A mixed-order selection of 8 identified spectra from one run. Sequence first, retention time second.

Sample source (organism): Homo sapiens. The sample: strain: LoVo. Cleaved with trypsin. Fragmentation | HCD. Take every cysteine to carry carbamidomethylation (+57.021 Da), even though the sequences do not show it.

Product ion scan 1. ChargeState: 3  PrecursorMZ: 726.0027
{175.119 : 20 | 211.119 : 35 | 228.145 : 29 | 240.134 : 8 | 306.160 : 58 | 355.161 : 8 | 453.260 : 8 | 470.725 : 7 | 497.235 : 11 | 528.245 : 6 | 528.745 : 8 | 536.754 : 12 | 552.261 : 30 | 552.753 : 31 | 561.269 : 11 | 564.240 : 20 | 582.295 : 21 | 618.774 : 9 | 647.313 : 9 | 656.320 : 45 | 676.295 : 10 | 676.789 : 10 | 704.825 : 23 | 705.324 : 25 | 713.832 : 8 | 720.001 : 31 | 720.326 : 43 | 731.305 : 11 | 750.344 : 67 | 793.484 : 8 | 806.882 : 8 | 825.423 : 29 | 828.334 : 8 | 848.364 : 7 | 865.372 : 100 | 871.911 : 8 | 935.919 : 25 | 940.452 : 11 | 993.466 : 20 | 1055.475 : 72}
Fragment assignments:
m/z 865.37: y7
m/z 1055.48: b9
m/z 750.34: y6
m/z 306.16: y2
m/z 656.32: b11 2+
m/z 720.33: precursor-NH3 3+
m/z 211.12: b2-NH3
m/z 720.00: precursor-H2O 3+
m/z 552.75: y9-NH3 2+
m/z 552.26: y9-H2O 2+
m/z 825.42: b7
m/z 228.15: b2
m/z 705.32: b12-NH3 2+
m/z 935.92: b16 2+
m/z 704.83: b12-H2O 2+
m/z 582.30: b5
m/z 564.24: y4
m/z 993.47: y8
m/z 175.12: y1
m/z 561.27: y9 2+
m/z 940.45: b8
m/z 497.24: y8 2+
m/z 676.30: y11 2+
m/z 647.31: b11-H2O 2+
m/z 618.77: y10 2+
m/z 453.26: b4
m/z 528.75: b9 2+ iso1
m/z 713.83: b12 2+
m/z 806.88: b14 2+
m/z 355.16: internal PQE
m/z 470.73: b8 2+
m/z 528.25: b9 2+
Suggested sequence: ARPQEKDDDQKDSVEEMR [99%]
Elution time: 15.6 minutes

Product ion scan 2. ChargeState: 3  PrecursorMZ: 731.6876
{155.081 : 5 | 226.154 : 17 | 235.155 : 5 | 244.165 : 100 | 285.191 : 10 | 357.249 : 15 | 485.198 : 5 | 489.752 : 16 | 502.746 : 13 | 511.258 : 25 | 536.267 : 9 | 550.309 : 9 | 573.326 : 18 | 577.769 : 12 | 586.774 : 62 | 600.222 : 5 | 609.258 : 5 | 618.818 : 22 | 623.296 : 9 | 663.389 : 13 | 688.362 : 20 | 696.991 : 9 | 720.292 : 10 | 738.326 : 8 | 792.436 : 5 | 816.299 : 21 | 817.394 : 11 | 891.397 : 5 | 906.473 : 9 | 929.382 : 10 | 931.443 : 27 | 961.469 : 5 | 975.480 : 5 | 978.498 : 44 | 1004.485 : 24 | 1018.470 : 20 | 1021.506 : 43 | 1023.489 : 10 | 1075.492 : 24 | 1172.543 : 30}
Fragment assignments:
m/z 244.17: y2
m/z 586.77: y11 2+
m/z 1021.51: b8
m/z 1172.54: y11
m/z 931.44: y8
m/z 511.26: b8 2+
m/z 1004.49: b8-NH3
m/z 1075.49: y10
m/z 1018.47: y9
m/z 573.33: y5
m/z 226.15: y2-H2O
m/z 357.25: y3
m/z 502.75: b8-NH3 2+
m/z 663.39: b5
m/z 577.77: y11-H2O 2+
m/z 817.39: y7
m/z 285.19: b2
m/z 550.31: b4
m/z 906.47: b7
m/z 623.30: b11-NH3 2+
m/z 155.08: internal PG
m/z 600.22: internal PGSNED
m/z 485.20: internal PGSNE
m/z 792.44: b6
Suggested sequence: (+43.01)-IKQHLENDPGSNEDTDIPK [99%]
Elution time: 64.4 minutes

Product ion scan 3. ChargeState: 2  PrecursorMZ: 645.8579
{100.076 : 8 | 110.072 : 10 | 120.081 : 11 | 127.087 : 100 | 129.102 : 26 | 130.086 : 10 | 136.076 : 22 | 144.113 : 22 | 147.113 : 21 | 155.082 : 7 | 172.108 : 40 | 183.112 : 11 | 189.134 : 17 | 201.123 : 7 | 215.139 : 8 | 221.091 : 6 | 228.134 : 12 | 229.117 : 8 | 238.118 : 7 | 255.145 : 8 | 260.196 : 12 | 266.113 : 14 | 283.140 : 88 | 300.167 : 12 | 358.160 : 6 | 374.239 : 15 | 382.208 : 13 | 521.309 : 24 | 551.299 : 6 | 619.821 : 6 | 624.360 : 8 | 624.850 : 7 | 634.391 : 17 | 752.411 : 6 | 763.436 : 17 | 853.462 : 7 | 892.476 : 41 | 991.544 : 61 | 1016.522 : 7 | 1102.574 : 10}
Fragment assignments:
m/z 283.14: b2-NH3
m/z 991.54: y8
m/z 892.48: y7
m/z 172.11: b1
m/z 129.10: y1-H2O
m/z 521.31: y4
m/z 144.11: a1
m/z 147.11: y1
m/z 634.39: y5
m/z 763.44: y6
m/z 374.24: y3
m/z 382.21: b3-NH3
m/z 228.13: internal QV
m/z 260.20: y2
m/z 300.17: b2
m/z 120.08: imm F
m/z 1102.57: y9-NH3
m/z 130.09: y1-NH3
m/z 229.12: internal VE
m/z 201.12: internal VE-CO
m/z 358.16: internal VEE
m/z 551.30: y9-H2O 2+
Suggested sequence: (+43.01)-KQVEEIFNLK [99%]
Elution time: 152.5 minutes

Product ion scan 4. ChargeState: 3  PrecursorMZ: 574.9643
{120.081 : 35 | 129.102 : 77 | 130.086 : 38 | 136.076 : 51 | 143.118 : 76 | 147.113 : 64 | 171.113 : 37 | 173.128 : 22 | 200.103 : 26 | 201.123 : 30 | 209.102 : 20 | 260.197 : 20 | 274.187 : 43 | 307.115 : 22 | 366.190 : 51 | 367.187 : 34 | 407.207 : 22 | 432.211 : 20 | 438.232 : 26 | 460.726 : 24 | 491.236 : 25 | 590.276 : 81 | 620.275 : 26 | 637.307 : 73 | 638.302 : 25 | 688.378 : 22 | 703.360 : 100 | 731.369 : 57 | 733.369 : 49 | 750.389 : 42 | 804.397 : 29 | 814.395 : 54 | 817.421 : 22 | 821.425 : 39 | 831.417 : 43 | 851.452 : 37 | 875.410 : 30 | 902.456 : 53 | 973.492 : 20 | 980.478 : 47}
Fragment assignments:
m/z 703.36: y6
m/z 590.28: y5
m/z 129.10: y1-H2O
m/z 637.31: b5
m/z 147.11: y1
m/z 814.40: y7-NH3
m/z 902.46: y8
m/z 831.42: y7
m/z 750.39: b6
m/z 821.43: b7
m/z 130.09: y1-NH3
m/z 367.19: b6-NH3 2+
m/z 201.12: y2-NH3
m/z 804.40: b7-NH3
m/z 200.10: internal AQ
m/z 620.28: b5-NH3
m/z 491.24: b4-NH3
m/z 407.21: y7-H2O 2+
m/z 973.49: y9
Suggested sequence: (+43.01)-AHQKELAAQLNEEAK [95%]
Elution time: 58.7 minutes

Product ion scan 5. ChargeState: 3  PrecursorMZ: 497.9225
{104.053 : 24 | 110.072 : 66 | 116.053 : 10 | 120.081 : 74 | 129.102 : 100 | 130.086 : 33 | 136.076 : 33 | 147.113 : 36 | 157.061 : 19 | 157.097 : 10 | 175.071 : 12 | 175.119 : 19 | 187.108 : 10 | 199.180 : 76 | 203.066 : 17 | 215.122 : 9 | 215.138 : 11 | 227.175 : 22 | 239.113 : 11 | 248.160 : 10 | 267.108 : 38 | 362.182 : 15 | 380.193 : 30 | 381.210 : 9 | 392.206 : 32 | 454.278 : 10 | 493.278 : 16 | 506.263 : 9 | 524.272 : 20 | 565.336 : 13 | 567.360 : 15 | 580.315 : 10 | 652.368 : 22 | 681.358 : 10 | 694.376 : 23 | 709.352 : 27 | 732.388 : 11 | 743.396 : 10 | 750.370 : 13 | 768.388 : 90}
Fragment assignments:
m/z 129.10: y1-H2O
m/z 199.18: internal IL-CO
m/z 120.08: imm F
m/z 110.07: imm H
m/z 267.11: b2
m/z 147.11: y1
m/z 130.09: y1-NH3
m/z 392.21: y6 2+
m/z 380.19: b3
m/z 709.35: b6
m/z 104.05: imm M
m/z 652.37: y5
m/z 227.18: internal IL
m/z 524.27: y4
m/z 493.28: b4
m/z 362.18: b3-H2O
m/z 215.14: internal LT
m/z 239.11: a2
m/z 681.36: a6
m/z 248.16: y2
m/z 506.26: y4-H2O
Suggested sequence: HEILTDMKEFTK [99%]
Elution time: 96.0 minutes

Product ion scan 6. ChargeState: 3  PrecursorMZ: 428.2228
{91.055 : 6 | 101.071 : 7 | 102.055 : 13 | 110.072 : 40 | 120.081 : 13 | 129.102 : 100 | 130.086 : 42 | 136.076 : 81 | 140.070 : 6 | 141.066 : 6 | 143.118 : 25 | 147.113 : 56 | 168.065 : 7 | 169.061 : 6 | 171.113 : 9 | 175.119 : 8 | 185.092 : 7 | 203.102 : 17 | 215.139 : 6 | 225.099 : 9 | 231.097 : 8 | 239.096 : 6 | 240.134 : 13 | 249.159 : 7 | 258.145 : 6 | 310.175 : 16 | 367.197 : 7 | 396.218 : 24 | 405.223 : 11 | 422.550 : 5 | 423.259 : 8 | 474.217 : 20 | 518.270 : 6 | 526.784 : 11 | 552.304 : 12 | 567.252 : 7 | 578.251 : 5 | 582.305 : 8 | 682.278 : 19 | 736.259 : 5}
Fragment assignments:
m/z 129.10: y1-H2O
m/z 136.08: imm Y
m/z 147.11: y1
m/z 130.09: y1-NH3
m/z 396.22: y6-H2O 2+
m/z 474.22: b4
m/z 203.10: a2
m/z 310.18: y2
m/z 240.13: internal EK-H2O
m/z 102.06: imm E
m/z 552.30: y4
m/z 405.22: y6 2+
m/z 526.78: y8 2+
m/z 582.31: y9-H2O 2+
m/z 423.26: y3
m/z 231.10: b2
m/z 518.27: y8-NH3 2+
m/z 258.15: internal EK
m/z 422.55: precursor-NH3 3+
Suggested sequence: TEKDEKELYK [99%]
Elution time: 10.2 minutes

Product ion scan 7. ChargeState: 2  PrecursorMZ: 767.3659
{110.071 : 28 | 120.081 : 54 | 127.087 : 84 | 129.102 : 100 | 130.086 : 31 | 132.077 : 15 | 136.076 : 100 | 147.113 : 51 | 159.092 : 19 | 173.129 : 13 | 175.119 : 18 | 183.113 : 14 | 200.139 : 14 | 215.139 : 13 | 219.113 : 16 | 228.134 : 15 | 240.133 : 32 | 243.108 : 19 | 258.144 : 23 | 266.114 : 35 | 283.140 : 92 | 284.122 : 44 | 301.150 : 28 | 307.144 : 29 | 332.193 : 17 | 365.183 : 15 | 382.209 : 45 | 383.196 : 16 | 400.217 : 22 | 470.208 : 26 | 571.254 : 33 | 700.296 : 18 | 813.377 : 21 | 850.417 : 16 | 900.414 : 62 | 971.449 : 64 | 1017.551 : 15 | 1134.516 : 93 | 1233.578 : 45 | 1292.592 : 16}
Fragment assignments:
m/z 129.10: y1-H2O
m/z 136.08: imm Y
m/z 1134.52: y9
m/z 283.14: b2-H2O
m/z 971.45: y8
m/z 900.41: y7
m/z 147.11: y1
m/z 382.21: b3-H2O
m/z 1233.58: y10
m/z 284.12: b2-NH3
m/z 571.25: y4
m/z 130.09: y1-NH3
m/z 307.14: y2
m/z 301.15: b2
m/z 470.21: y3
m/z 400.22: b3
m/z 813.38: y6
m/z 700.30: y5
m/z 383.20: b3-NH3
Suggested sequence: (+43.01)-EKVYASLETYCK [99%]
Elution time: 115.6 minutes

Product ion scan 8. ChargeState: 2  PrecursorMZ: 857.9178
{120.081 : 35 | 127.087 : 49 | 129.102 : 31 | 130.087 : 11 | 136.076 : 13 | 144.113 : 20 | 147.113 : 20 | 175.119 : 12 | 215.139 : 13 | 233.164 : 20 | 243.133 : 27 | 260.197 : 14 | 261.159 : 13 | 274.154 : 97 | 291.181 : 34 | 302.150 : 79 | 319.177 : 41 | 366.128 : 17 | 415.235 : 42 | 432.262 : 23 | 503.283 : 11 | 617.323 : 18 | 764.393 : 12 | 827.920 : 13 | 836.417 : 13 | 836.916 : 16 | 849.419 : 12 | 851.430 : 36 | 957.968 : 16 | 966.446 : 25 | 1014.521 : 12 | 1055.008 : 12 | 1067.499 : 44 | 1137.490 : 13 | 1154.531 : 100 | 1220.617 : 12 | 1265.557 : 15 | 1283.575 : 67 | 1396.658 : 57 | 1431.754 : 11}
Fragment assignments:
m/z 1154.53: y10
m/z 302.15: b2-NH3
m/z 1283.58: y11
m/z 1396.66: y12
m/z 1067.50: y9
m/z 415.24: b3-NH3
m/z 319.18: b2
m/z 851.43: y7
m/z 120.08: imm F
m/z 291.18: a2
m/z 129.10: y1-H2O
m/z 243.13: internal LE
m/z 966.45: y8
m/z 432.26: b3
m/z 233.16: internal FL-CO
m/z 144.11: a1
m/z 147.11: y1
m/z 617.32: y5
m/z 1265.56: y11-H2O
m/z 260.20: y2
m/z 261.16: internal FL
m/z 215.14: internal LE-CO
m/z 764.39: y6
m/z 503.28: y4
m/z 130.09: y1-NH3
Suggested sequence: (+43.01)-KFLESTDSFNNELK [95%]
Elution time: 147.0 minutes